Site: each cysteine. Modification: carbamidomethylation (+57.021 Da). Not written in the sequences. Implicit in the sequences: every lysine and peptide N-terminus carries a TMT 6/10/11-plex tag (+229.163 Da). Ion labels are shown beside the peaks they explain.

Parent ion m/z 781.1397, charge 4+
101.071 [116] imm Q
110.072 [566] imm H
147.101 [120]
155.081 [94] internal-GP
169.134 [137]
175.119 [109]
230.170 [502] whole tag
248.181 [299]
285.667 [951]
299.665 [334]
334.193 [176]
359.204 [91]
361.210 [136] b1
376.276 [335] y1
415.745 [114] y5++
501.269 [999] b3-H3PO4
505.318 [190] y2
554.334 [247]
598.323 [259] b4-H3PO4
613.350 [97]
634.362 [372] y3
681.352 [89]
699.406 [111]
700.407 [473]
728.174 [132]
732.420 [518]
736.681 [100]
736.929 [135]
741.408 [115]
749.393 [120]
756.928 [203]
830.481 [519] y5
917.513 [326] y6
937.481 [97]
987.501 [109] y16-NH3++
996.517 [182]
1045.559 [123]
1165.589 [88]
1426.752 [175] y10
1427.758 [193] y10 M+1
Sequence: MAS(ph)PPPSGPPSAAHTPFHQSPVEEK
Conf.: 0.90
Modified residues: phosphorylation on S3
Molecular formula: C130[13C]8H212N33[15N]2O43PS
Monoisotopic mass: 3120.5146 Da
Backbone bonds with an ion: 7 of 24
Species: Mus musculus
Observed mass: 3120.530 Da

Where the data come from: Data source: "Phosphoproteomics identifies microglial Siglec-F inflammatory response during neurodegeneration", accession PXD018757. In terms of species, the sample is from Mus musculus. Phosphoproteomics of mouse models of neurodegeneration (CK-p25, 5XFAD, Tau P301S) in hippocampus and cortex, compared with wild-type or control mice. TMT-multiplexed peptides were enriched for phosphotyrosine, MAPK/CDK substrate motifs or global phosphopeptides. The sample: method: TMT labelled, phosphopeptide enrichment, LC-MS/MS. Enzyme: trypsin. Frag. method: HCD.